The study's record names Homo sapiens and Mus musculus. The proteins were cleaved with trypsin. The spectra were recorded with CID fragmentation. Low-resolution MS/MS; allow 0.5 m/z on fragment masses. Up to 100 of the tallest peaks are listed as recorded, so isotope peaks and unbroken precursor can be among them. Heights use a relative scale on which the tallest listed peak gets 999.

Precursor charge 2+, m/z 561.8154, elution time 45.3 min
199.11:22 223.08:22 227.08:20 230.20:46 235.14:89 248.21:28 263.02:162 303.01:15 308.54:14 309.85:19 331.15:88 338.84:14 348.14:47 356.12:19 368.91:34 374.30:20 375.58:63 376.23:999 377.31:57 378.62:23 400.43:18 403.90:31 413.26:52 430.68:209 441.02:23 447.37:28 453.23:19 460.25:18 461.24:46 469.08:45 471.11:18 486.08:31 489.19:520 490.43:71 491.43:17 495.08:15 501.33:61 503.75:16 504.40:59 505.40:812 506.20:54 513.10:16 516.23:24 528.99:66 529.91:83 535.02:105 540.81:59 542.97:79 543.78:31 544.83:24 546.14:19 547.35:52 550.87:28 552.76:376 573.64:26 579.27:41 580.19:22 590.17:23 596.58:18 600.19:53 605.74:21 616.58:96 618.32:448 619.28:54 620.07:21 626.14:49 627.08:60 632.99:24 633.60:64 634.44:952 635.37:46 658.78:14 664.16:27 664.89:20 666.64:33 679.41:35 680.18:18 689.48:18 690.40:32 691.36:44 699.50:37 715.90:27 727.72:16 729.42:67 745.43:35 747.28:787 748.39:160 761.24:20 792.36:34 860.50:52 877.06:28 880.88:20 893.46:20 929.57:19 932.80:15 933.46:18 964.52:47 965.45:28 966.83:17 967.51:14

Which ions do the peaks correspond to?
235.14  a2
263.02  b2
348.14  a3
376.23  y1
377.31  y1+i
430.68  y5²⁺
461.24  a4
489.19  b4
505.40  y2
552.76  parent-H2O²⁺
600.19  b5-H2O
618.32  b5
619.28  b5+i
634.44  y3
635.37  y3+i
747.28  b6 or y4
860.50  y5

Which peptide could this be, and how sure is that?
* DFLLEEK(+229.16) | firm